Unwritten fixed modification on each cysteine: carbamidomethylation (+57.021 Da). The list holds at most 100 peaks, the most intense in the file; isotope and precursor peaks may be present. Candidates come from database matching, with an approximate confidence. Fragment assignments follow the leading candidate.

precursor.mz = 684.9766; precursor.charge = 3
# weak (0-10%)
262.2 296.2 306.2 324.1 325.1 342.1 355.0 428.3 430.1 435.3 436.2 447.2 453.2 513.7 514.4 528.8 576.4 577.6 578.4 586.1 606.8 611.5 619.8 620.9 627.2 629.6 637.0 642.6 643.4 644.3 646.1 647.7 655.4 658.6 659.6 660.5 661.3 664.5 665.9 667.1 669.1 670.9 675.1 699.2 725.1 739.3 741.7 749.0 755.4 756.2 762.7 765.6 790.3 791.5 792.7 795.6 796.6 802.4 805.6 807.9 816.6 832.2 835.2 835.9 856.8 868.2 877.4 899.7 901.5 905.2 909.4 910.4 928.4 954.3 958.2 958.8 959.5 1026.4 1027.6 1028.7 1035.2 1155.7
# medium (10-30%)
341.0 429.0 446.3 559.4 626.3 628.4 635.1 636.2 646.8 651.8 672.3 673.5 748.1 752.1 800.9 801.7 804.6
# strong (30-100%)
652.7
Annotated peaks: 262.2: y2, 446.3: y4, 559.4: y5, 672.3: y6, 899.7: y8, 1027.6: y9, 800.9: y14++, 324.1: b2, 453.2: b3, 1026.4: b8, 513.7: b8++, 748.1: b12++, 804.6: b13++, 435.3: b3-H2O, 928.4: b8-H3PO4, 755.4: b13-H3PO4++, 905.2: b16-H3PO4++, 296.2: a2, 577.6: b9++ or y15+++, 635.1: b10++ or y12-H3PO4++, 752.1: y14-H3PO4++ or y13++, 652.7: parent-H3PO4+++, 436.2: b3-H2O iso1, 447.2: y4 iso1, 1028.7: y9 iso1
Proposed sequence: HWEPHS[Phospho]GDQNIILPSDK
Confidence: near certain, 99%
Other contenders: none
Monoisotopic mass: 2051.9102 Da
Mass error: -1.1 ppm
Intensity explained: 46%
Cleavages seen: 8 of 16
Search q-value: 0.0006
From protein: Importin beta-like SAD2 homolog (At3g59020, F4J738)
Protein positions: 70-86
Species: Arabidopsis thaliana
Residues whose order the peaks leave open: H1-W2, P4-D8, N10-I11, P14-S15, D16-K17

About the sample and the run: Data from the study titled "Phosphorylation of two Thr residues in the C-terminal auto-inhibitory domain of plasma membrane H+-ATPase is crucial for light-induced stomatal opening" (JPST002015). The sample under study is from Arabidopsis thaliana. The study asks how blue light activates the plasma membrane H+-ATPase in Arabidopsis guard cells. Guard cell protoplasts pre-illuminated with red light were given a blue light pulse and sampled before and at timepoints after the pulse for phosphoproteome analysis. Site-directed mutants of AHA1 phosphosites were used to test function. Guard cell protoplasts stopped with TCA; urea lysis, reduction/alkylation, Lys-C/trypsin digestion, phosphopeptide enrichment by HAMMOC (lactic acid-modified titania); nanoLC-MS/MS on C18, LTQ-Orbitrap, DDA top-10. Recorded for this sample: material: guard cell protoplasts; extract: phosphopeptides (HAMMOC enrichment). The enzyme used for digestion was trypsin. Instrument for these spectra: LTQ Orbitrap. MS2 resolution: low (0.5 m/z tolerance).